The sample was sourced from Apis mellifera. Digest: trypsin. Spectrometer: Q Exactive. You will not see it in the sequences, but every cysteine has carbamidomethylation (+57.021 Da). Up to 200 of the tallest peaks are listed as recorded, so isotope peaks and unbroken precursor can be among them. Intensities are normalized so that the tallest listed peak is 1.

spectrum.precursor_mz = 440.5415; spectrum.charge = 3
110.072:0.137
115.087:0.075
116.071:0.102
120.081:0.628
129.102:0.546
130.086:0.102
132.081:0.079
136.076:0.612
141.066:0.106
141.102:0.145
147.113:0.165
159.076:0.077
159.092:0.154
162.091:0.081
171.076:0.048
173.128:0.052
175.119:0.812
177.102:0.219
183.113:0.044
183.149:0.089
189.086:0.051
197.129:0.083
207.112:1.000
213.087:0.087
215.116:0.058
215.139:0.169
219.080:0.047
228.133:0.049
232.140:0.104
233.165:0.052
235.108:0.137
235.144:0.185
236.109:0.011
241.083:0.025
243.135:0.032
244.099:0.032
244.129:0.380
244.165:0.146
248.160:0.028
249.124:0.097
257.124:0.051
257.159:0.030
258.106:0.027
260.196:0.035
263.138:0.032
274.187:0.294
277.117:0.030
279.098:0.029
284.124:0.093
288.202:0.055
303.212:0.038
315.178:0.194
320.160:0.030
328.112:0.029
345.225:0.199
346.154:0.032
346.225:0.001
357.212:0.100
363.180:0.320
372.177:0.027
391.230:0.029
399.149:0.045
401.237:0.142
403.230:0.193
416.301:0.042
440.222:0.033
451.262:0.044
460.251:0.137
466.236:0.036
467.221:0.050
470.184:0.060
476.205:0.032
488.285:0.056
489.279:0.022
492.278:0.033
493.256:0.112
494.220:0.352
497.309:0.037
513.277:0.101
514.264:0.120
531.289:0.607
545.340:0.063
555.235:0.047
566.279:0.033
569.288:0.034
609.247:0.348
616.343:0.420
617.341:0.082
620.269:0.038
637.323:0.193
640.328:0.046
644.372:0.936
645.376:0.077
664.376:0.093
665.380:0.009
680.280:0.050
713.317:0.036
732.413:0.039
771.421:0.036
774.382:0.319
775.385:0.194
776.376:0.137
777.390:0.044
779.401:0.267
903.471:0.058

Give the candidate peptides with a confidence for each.
IKDPDAADMMGR - almost certain, 99%

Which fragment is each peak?
175.12 y1 | 215.12 y2-NH3 | 232.14 y2 | 346.15 y3-NH3 | 357.21 b3 | 363.18 y3 | 494.22 y4 | 569.29 b5 | 609.25 y5 | 640.33 b6 | 680.28 y6

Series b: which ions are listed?
b3, b5 and b6.

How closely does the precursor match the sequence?
Theoretical m/z = 440.5409, thus error = +1.3 ppm.

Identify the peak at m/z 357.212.
That peak, m/z 357.212, is b3: the first 3 residues (IKD), charge 1+.

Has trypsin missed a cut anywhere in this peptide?
1; cleavage was missed after K2.